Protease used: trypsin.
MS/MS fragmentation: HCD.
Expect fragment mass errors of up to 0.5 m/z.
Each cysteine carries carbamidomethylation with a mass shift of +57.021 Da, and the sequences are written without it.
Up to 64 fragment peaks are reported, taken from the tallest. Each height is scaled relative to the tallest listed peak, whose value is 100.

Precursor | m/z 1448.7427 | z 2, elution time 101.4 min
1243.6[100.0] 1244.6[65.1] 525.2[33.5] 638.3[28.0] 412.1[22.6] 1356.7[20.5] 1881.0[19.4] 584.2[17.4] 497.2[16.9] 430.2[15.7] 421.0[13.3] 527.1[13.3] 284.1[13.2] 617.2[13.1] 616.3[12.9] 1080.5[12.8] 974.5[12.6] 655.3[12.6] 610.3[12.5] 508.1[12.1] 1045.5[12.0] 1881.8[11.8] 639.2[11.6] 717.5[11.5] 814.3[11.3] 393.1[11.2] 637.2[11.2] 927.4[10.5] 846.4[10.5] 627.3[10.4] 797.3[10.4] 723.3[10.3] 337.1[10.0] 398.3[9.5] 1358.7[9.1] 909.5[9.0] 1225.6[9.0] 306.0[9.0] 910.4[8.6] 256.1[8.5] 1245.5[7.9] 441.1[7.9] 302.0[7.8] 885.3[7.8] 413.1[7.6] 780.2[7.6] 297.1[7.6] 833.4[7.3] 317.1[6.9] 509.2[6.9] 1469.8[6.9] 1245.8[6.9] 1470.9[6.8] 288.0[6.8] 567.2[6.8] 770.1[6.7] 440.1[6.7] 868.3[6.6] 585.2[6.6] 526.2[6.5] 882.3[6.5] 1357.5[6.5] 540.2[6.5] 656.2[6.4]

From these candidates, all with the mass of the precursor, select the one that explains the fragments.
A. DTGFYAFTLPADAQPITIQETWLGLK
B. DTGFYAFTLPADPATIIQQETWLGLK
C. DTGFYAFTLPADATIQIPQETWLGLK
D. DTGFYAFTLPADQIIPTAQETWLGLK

D, peptide DTGFYAFTLPADQIIPTAQETWLGLK.

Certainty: 0.99
Fragment matches:
  317.1 y3+
  430.2 y4+
  616.3 y5+
  717.5 y6+
  846.4 y7+
  974.5 y8+
  1045.5 y9+
  1243.6 y11+
  1356.7 y12+
  1469.8 y13+
  1881.0 y17+
  584.2 b5+
  655.3 b6+
  1225.6 y11-H2O+
  256.1 b3-H2O+
  567.2 b5-NH3+
  637.2 b6-H2O+
  885.3 b8-H2O+
  393.1 a4+
  627.3 a6+
  585.2 b5+ isotope
  656.2 b6+ isotope
  1244.6 y11+ isotope
  1357.5 y12+ isotope
  1470.9 y13+ isotope